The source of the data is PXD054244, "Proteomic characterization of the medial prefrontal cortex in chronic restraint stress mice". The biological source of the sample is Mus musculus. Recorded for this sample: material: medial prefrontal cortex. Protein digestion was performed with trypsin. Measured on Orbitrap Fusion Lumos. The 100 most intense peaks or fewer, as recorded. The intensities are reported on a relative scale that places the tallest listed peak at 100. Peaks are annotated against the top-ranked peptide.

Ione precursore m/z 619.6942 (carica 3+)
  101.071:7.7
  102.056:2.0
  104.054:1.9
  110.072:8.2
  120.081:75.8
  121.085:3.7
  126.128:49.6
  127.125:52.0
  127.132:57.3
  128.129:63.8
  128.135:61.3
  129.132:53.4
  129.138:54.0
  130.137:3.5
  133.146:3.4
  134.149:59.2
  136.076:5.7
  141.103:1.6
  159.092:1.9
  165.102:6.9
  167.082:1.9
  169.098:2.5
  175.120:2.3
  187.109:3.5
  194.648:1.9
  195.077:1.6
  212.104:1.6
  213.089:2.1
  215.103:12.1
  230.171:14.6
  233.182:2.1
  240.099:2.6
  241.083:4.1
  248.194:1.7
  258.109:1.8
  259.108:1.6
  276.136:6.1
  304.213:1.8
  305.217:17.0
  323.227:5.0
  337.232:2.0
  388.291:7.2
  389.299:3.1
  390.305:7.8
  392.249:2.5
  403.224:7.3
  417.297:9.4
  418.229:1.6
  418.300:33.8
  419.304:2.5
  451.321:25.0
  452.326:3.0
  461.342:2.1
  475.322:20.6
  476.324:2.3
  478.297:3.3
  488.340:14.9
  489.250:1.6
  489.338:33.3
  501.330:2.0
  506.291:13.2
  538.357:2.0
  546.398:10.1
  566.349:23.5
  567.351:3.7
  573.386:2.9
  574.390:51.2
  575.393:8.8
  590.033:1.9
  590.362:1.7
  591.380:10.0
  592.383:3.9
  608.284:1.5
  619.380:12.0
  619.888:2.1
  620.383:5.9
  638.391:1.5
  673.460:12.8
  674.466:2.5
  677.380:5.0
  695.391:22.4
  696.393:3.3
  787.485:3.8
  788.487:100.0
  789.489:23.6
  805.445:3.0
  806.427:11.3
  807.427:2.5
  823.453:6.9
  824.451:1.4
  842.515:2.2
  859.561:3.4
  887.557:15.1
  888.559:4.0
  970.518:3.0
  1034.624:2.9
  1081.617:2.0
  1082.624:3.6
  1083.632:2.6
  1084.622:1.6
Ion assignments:
y1: 451.321
y2: 566.349
y3: 695.391
y4: 823.453
y5: 970.518
b1: 418.300
b2: 475.322
b3: 574.390
b4: 673.460
b5: 788.487
b6: 887.557
b7: 1034.624
y3-H2O: 677.380
y4-H2O: 805.445
y4-NH3: 806.427
y4-H2O^2+: 403.224
a1: 390.305
a3: 546.398
a6: 859.561
internal-VD-CO: 187.109
internal-VD: 215.103
internal-QE-H2O: 240.099
internal-QE: 258.109
internal-FQ: 276.136
Imm-Q: 101.071
Imm-E: 102.056
Imm-F: 120.081
tag ion: 305.217
tag reporter: 126.128
tag reporter: 127.125
tag reporter: 127.132
tag reporter: 128.129
tag reporter: 128.135
tag reporter: 129.132
tag reporter: 129.138
tag reporter: 130.137
tag reporter: 133.146
tag reporter: 134.149
Imm-F 13C: 121.085
b1 13C: 419.304
y1 13C: 452.326
b2 13C: 476.324
y2 13C: 567.351
b3 13C: 575.393
b4 13C: 674.466
y3 13C: 696.393
b5 13C: 789.489
y4-NH3 13C: 807.427
y4 13C: 824.451
b6 13C: 888.559
Possible sequences:
* (tmtpro)-LGVVDVFQEDK(tmtpro) (99%)
Modifications: a TMTpro tag on the N-terminus and a TMTpro tag on K11 | Protein match: Leukocyte elastase inhibitor (Serpinb9, O08797) | Organism: Mus musculus | Observed mass: 1856.061 Da